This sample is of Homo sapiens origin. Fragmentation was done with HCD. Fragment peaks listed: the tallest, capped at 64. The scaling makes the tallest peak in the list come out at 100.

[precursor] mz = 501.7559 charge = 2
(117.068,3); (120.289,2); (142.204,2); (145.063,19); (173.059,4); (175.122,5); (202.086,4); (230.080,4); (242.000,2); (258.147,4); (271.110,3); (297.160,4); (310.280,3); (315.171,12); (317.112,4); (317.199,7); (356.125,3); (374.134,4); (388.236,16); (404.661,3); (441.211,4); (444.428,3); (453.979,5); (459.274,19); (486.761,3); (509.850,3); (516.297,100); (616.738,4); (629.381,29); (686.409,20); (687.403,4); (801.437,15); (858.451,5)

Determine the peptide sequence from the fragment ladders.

For precursor m/z 501.7559 and charge 2+: neutral mass 1001.497 Da.

y series (read from the C-terminus; start 19.018, water plus a proton):
y1 175.122: +156.104 = R
y3 317.199: +142.077 = a gap consistent with A + A
y4 388.236: +71.037 = A
y5 459.274: +71.038 = A
y6 516.297: +57.023 = G
y7 629.381: +113.084 = L/I
y8 686.409: +57.028 = G
y9 801.437: +115.028 = a gap consistent with D
y10 858.451: +57.014 = G
The last y ion falls 144.05 short of MH+, which corresponds to maybe G + S; order not shown

b ladder (N-terminus first), start = proton (1.007):
b2 145.063: +144.056 = maybe G + S; order not shown
b3 202.086: +57.023 = G
b4 317.112: +115.026 = a gap consistent with D
b5 374.134: +57.022 = G

Putting the steps together: [gap 144.056]G[gap 115.026]GLGAA[gap 142.077]R. This is not a full sequence. Each L may be isoleucine.

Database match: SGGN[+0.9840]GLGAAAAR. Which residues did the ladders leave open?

Gap 144.056 -> SG (144.053)
Gap 115.026 -> N[+0.9840] (115.027)
Gap 142.077 -> AA (142.074)
Whole peptide: calculated 1001.489 Da, measured 1001.497.

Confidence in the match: 0.99
Fragment annotation: 175.122 -> y1 | 317.199 -> y3 | 388.236 -> y4 | 459.274 -> y5 | 516.297 -> y6 | 629.381 -> y7 | 686.409 -> y8 | 801.437 -> y9 | 858.451 -> y10 | 145.063 -> b2 | 202.086 -> b3 | 317.112 -> b4 | 374.134 -> b5 | 356.125 -> b5-H2O | 117.068 -> a2 | 173.059 -> int(GN[+0.9840]) | 230.080 -> int(GGN[+0.9840])